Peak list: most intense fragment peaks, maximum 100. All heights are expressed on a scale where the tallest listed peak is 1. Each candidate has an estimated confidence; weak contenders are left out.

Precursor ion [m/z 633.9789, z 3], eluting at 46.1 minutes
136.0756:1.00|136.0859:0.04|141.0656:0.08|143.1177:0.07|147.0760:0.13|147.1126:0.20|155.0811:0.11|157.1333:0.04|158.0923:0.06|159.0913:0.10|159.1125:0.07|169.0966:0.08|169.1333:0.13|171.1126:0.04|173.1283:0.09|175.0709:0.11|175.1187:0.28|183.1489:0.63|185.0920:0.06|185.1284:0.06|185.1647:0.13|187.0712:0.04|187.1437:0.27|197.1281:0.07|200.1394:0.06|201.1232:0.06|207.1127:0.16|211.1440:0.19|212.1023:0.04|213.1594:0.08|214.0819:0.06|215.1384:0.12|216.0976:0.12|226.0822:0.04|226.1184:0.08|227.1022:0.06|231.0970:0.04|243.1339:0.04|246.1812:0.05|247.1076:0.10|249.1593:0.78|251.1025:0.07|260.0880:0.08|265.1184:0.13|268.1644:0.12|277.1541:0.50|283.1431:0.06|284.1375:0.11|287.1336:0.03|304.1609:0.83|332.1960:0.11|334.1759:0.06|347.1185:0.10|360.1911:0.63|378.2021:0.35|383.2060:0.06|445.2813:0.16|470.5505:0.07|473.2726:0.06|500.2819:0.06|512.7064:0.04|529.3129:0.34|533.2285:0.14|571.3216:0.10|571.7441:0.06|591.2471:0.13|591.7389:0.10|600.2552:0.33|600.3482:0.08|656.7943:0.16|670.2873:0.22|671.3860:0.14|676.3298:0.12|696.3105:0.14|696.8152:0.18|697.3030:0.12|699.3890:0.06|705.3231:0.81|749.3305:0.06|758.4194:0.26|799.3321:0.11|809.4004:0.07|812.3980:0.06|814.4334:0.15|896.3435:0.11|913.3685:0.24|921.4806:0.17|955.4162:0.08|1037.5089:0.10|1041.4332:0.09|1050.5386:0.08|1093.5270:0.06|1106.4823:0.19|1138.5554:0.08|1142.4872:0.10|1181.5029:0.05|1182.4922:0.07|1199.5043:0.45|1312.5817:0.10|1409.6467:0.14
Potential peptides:
1. LYTIPIGTQNEHNDER [0.99]
Modified residues: none
Chemical formula: C81H126N24O29
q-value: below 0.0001
Protein: Uncharacterized protein (PANT1444_LOCUS1888, A0A7S0HAM3)
Protein positions: 201-216
Protein's organism: Phaeocystis antarctica
Precursor neutral mass: 1898.915 Da
Ion assignments: 136.0756 imm. Y, 143.1177 internal IG-CO, 158.0923 y1-NH3, 171.1126 internal IG, 175.1187 y1, 183.1489 internal IP-CO, 187.1437 internal TI-CO, 197.1281 internal TI-H2O, 211.1440 internal IP, 215.1384 internal TI, 247.1076 internal YT-H2O, 249.1593 a2, 265.1184 internal YT, 268.1644 internal PIG, 277.1541 b2, 287.1336 y2-NH3, 304.1609 y2, 360.1911 b3-H2O, 378.2021 b3, 473.2726 b4-H2O, 512.7064 y8-NH3^2, 533.2285 y4, 571.7441 y9^2, 591.2471 y10-H2O^2, 591.7389 y10-NH3^2, 600.2552 y10^2, 656.7943 y11^2, 670.2873 y5, 696.8152 y12-NH3^2, 705.3231 y12^2, 799.3321 y6, 896.3435 y7-NH3, 913.3685 y7, 1041.4332 y8, 1142.4872 y9, 1199.5043 y10, 1312.5817 y11, 1409.6467 y12
Likely also present: SSGDYSAAPWVK, 2+, precursor 634.30. Ions: 147.1126 y1, 175.0709 b2, 246.1812 y2, 347.1185 b4, 529.3129 y4, 600.3482 y5, 671.3860 y6, 758.4194 y7, 921.4806 y8, 1093.5270 y10

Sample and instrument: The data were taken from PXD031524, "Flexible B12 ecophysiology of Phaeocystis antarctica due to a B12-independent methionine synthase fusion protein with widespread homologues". The sample analysed here came from Phaeocystis antarctica. For digestion, trypsin was used. For these measurements the instrument was Q Exactive.